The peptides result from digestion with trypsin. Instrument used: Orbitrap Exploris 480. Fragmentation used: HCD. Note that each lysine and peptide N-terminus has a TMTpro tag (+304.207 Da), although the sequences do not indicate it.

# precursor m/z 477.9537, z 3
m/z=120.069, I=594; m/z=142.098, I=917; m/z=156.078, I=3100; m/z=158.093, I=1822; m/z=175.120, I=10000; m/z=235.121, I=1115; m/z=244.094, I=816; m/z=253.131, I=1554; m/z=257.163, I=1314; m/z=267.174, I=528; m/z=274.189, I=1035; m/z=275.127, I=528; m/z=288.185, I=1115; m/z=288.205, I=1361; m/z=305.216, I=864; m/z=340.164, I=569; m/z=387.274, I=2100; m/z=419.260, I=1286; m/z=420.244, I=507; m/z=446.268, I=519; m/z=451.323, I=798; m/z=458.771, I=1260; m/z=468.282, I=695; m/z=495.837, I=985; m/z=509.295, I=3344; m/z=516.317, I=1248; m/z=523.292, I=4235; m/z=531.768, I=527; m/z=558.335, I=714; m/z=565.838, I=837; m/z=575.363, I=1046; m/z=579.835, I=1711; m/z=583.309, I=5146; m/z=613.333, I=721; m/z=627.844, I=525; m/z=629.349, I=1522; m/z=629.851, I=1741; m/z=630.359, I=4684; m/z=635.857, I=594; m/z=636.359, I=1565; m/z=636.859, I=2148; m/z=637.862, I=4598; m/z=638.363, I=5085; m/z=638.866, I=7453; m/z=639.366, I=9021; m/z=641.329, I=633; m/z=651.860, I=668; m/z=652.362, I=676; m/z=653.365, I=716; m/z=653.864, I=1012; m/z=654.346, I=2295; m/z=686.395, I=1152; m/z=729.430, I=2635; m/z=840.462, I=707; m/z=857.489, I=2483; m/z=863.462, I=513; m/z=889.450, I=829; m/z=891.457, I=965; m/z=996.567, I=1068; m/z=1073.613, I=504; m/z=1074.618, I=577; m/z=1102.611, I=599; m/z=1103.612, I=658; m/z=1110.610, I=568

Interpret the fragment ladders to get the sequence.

The precursor's neutral mass is 1430.839 Da, given m/z 477.9537 and charge 3+.

y ions: C-terminus first, starting mass water plus a proton (19.018):
y1 175.120: +156.102 = R
y2 274.189: +99.069 = V
y3 387.274: +113.085 = L/I
y4 516.317: +129.043 = E
y5 630.359: +114.042 = N
y6 729.430: +99.071 = V
y7 857.489: +128.059 = Q
What remains between the final y ion and the whole peptide (MH+)? 574.36 = a gap that may be N + R, after taking off the terminal +304.21 (this step gives no order)

b-ion ladder, read starting at the N-terminus, from a single proton (1.007):
b1 419.260: +418.253 = N with the terminal +304.21
b2 575.363: +156.103 = R

Matched to NRQVNELVR, 1430.828 Da calc. The ladders do not distinguish L from I.

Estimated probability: 99%
Annotated peaks: y1 (175.120) | y5 (630.359) | b6 2+ (523.292) | y6 (729.430) | y7 (857.489) | y3 (387.274) | y1-NH3 (158.093) | b7 2+ (579.835) | y2-NH3 (257.163) | b1 (419.260) | b5 2+ (458.771) | y4 (516.317) | b3-NH3 (686.395) | b2 2+ (288.185) | y8-NH3 (996.567) | b2 (575.363) | y2 (274.189) | tag ion (305.216) | y5-NH3 (613.333) | b2-NH3 (558.335) | y7-NH3 (840.462) | y7-H2O 2+ (420.244)